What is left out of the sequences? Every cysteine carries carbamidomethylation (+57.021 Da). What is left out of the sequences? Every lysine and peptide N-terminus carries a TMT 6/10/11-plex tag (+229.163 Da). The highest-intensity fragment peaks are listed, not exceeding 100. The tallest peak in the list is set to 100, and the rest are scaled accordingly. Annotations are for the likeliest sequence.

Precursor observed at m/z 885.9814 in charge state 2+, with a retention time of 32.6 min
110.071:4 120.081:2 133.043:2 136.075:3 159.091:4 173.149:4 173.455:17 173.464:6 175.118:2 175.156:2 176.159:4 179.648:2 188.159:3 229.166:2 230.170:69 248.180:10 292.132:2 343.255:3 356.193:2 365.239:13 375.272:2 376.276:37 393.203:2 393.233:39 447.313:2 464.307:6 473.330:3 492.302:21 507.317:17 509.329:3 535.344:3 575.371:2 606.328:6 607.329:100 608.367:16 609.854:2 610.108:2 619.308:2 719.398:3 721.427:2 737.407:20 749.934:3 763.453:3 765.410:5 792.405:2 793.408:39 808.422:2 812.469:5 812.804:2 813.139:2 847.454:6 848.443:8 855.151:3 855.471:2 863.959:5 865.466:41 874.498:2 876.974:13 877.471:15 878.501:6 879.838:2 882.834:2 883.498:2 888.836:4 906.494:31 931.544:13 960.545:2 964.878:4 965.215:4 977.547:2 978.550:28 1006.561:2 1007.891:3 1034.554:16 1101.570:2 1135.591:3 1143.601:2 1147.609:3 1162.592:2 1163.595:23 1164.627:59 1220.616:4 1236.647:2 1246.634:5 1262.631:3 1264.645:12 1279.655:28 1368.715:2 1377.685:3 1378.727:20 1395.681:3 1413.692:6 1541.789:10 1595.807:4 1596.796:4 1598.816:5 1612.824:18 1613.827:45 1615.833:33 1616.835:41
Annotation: 376.28 is y1, 507.32 is y2, 608.37 is y3, 737.41 is y4, 865.47 is y5, 978.55 is y6, 1164.63 is y7, 1279.66 is y8, 1378.73 is y9, 393.23 is b1, 492.30 is b2, 607.33 is b3, 793.41 is b4, 906.49 is b5, 1034.55 is b6, 1163.60 is b7, 1264.65 is b8, 1395.68 is b9, 719.40 is y4-H2O, 847.45 is y5-H2O, 848.44 is y5-NH3, 960.55 is y6-H2O, 1147.61 is y7-NH3, 1262.63 is y8-NH3, 1246.63 is b8-H2O, 1377.69 is b9-H2O, 365.24 is a1, 464.31 is a2, 765.41 is a4, 878.50 is a5, 1006.56 is a6, 1236.65 is a8, 876.97 is precursor-H2O++, 877.47 is precursor-NH3++, 136.08 is imm. Y, 159.09 is imm. W, 230.17 is tag ion
Peptide: YVDWIQETMK [99%]
PTMs: only the fixed ones
Elemental formula: C76[13C]8H129N15[15N]2O22S
Explained intensity: 67%
Source protein: Kallikrein-11 (KLK11, Q9UBX7)
Protein's organism: Homo sapiens
Measured neutral mass: 1769.948 Da
Order not shown by the fragments: none

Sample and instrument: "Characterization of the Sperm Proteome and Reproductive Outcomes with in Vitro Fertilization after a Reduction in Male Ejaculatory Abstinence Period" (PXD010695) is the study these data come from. The sample was sourced from Homo sapiens. Enzymatic digestion was performed using trypsin. Acquired on Orbitrap Fusion with HCD.